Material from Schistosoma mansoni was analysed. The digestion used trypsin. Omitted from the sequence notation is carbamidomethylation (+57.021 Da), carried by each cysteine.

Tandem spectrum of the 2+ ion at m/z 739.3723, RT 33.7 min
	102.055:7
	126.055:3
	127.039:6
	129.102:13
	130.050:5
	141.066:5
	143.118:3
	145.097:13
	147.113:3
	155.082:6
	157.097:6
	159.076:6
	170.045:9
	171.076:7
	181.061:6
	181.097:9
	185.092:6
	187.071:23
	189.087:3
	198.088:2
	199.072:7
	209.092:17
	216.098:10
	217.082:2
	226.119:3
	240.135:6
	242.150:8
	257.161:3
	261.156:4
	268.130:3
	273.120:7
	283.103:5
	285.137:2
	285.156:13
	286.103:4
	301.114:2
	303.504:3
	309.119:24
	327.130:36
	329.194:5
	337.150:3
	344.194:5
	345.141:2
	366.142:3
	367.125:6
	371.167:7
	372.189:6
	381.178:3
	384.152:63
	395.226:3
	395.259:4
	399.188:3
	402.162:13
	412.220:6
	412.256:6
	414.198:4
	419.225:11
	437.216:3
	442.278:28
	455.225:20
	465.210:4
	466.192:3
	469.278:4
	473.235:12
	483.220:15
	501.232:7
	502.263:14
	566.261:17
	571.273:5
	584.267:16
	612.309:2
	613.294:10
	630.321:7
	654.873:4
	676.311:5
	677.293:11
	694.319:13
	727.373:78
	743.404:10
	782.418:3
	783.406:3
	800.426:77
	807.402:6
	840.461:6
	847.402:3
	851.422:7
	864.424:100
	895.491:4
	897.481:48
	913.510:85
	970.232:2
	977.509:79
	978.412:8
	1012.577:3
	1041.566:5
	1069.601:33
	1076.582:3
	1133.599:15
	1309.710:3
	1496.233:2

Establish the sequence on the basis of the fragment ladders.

The 2+ precursor at m/z 739.3723 corresponds to a neutral mass of 1476.730 Da.

y series, read from the C-terminus, starting from water plus a proton (19.018):
y1 147.113: +128.095 = K
y2 261.156: +114.043 = N
y4 419.225: +158.069 = a gap consistent with A + S, or G + T
y5 566.261: +147.036 = M(+15.99)
y6 694.319: +128.058 = Q
y7 807.402: +113.083 = L/I
y8 864.424: +57.022 = G
y9 977.509: +113.085 = L/I
y10 1076.582: +99.073 = V
y11 1133.599: +57.017 = G
MH+ minus the last y ion: 344.14 = a stretch of undetermined residues

b series, N-terminal residue first, counted from a proton (1.007):
b2 217.082: +216.075 = a gap consistent with D + T, or E + S
b3 345.141: +128.059 = Q
b4 402.162: +57.021 = G
b5 501.232: +99.070 = V

Putting the steps together: [216.075 Da]QGVLGLQM[+15.9949][158.069 Da]NK. This is not a full sequence. L is written for L/I.

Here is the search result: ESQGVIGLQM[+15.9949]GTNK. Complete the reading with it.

The gap of 216.075 is ES, calculated 216.075.
The gap of 158.069 is GT, calculated 158.069.
Whole peptide: calculated 1476.724 Da, measured 1476.730.

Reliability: confident
Explained peaks:
102.055	a1
129.102	y1-H2O
147.113	y1
189.087	a2
199.072	b2-H2O
217.082	b2
261.156	y2
273.120	int. SQG
285.156	int. QGV
327.130	b3-H2O
344.194	y3-H2O
345.141	b3
372.189	int. SQGV
384.152	b4-H2O
402.162	b4
412.256	int. IGLQ
419.225	y4
473.235	a5
483.220	b5-H2O
501.232	b5
502.263	y5-CH4SO
566.261	y5
630.321	y6-CH4SO
676.311	y6-H2O
677.293	y6-NH3
694.319	y6
743.404	y7-CH4SO
800.426	y8-CH4SO
807.402	y7
847.402	y8-NH3
864.424	y8
913.510	y9-CH4SO
977.509	y9
1012.577	y10-CH4SO
1069.601	y11-CH4SO
1076.582	y10
1133.599	y11